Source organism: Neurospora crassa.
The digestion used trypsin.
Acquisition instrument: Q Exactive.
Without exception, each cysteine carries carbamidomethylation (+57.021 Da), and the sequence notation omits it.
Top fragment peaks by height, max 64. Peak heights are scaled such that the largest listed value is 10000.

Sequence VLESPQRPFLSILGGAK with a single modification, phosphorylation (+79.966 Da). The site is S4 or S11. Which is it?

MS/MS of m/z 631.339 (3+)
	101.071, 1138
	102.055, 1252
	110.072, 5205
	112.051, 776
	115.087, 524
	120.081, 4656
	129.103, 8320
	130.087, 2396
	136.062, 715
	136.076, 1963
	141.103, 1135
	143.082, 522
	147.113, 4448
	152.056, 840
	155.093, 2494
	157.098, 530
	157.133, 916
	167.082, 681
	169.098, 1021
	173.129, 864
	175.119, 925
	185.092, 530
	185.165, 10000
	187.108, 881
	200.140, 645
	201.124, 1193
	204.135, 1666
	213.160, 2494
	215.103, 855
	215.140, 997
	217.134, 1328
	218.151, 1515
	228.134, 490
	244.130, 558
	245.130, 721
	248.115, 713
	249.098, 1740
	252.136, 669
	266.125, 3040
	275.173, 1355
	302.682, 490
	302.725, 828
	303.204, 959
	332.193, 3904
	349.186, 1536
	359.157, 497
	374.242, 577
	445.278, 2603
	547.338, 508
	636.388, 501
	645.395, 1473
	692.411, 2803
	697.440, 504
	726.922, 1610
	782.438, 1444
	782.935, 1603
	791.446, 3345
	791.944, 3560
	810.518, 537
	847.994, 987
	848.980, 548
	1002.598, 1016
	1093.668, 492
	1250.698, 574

The location is S4: VLES[+79.9663]PQRPFLSILGGAK. Supporting ion data: y7 at 645.395, y13++ at 692.411 and y10 at 1002.598. Fit: S4, not S11.

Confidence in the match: confident
Annotated peaks:
mz,ion
101.07,Q immonium
102.06,E immonium
120.08,F immonium
129.10,y1-H2O
130.09,y1-NH3
147.11,y1
185.17,a2
200.14,y2-H2O
201.12,y2-NH3
213.16,b2
217.13,internal-PF-CO
218.15,y2
228.13,internal-LGG
245.13,internal-PF
275.17,y3
332.19,y4
445.28,y5
645.40,y7
692.41,y13++
726.92,y14-H3PO4++
791.45,y15-H3PO4++
791.94,y15-H3PO4++ isotope
1002.60,y10